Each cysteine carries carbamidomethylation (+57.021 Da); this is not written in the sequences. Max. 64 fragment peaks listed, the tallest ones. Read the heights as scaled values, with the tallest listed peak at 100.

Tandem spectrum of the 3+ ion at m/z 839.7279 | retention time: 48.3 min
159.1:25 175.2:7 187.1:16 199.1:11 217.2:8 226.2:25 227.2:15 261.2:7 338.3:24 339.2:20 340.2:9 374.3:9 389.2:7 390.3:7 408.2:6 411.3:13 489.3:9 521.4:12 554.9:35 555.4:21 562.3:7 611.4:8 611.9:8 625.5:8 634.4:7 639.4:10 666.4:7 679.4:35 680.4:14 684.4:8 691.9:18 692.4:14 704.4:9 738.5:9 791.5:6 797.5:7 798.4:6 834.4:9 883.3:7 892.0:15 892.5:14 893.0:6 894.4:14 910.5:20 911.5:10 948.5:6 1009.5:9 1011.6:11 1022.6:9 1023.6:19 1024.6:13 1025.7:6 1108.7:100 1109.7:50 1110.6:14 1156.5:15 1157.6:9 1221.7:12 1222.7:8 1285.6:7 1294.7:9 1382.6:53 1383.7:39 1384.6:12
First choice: IMEFIYPQIPEFDSQPEDYR
Assignment confidence: confident, 99%
Formula: C116H165N25O36S; Calculated mass: 2516.1570 Da; Mass error: +1.9 ppm; Bonds covered: 13 of 19; Protein match: Alkyl hydroperoxide reductase/ Thiol specific antioxidant/ Mal allergen (Nmar_1252, A9A1G9); Residues: 139-158; Organism: Nitrosopumilus maritimus
Peak annotations:
- 175.2: y1
- 217.2: a2
- 261.2: b4++
- 338.3: y2
- 374.3: b3
- 521.4: b4
- 634.4: b5
- 679.4: y5
- 680.4: y5 isotope
- 691.9: y11++
- 797.5: b6
- 894.4: y7
- 1009.5: y8
- 1022.6: b8
- 1156.5: y9
- 1157.6: y9 isotope
- 1285.6: y10
- 1382.6: y11
- 1383.7: y11 isotope

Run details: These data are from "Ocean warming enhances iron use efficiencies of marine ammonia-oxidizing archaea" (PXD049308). This sample is of Nitrosopumilus maritimus SCM1 origin. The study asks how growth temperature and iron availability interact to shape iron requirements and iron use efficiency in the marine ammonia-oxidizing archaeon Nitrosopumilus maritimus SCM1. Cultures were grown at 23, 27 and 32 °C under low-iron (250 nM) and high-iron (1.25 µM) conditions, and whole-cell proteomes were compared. The proteins underwent trypsin digestion. Measurements were performed with Orbitrap Fusion as the instrument. Fragment masses are of low resolution, good to about 0.5 m/z.